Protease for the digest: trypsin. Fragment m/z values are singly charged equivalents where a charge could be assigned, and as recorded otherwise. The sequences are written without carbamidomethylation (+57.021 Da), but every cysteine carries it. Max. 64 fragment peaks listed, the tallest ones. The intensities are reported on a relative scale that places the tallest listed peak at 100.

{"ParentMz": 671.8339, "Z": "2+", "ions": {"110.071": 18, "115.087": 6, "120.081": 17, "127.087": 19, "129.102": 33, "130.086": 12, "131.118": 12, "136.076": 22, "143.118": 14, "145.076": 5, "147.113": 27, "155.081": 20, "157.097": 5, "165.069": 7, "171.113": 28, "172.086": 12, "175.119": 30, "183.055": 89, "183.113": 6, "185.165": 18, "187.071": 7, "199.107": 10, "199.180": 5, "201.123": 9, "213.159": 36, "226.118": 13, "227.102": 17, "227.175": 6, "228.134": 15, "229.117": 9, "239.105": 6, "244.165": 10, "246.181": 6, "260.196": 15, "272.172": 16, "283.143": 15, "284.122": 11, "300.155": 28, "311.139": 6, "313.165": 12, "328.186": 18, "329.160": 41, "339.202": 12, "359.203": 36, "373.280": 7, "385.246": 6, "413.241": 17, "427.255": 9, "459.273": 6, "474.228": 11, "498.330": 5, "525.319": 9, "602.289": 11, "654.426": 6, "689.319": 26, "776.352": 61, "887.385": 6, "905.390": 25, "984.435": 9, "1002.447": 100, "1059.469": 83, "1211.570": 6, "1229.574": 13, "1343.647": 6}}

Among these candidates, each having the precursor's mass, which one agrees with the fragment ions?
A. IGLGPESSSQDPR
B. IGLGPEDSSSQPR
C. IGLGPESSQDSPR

C, i.e. IGLGPESSQDSPR. Ion types: b and y; matched: 10 for A, 8 for B and 12 for C.

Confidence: confident
Fragment annotation: [(175.119, "y1"), (272.172, "y2"), (359.203, "y3"), (474.228, "y4"), (602.289, "y5"), (689.319, "y6"), (776.352, "y7"), (905.390, "y8"), (1002.447, "y9"), (1059.469, "y10"), (1229.574, "y12"), (171.113, "b2"), (887.385, "y8-H2O"), (984.435, "y9-H2O"), (1211.570, "y12-H2O"), (143.118, "a2"), (127.087, "int(GP-CO)"), (155.081, "int(GP)"), (199.107, "int(PE-CO)"), (227.102, "int(PE)"), (228.134, "int(GLG)"), (284.122, "int(GPE)")]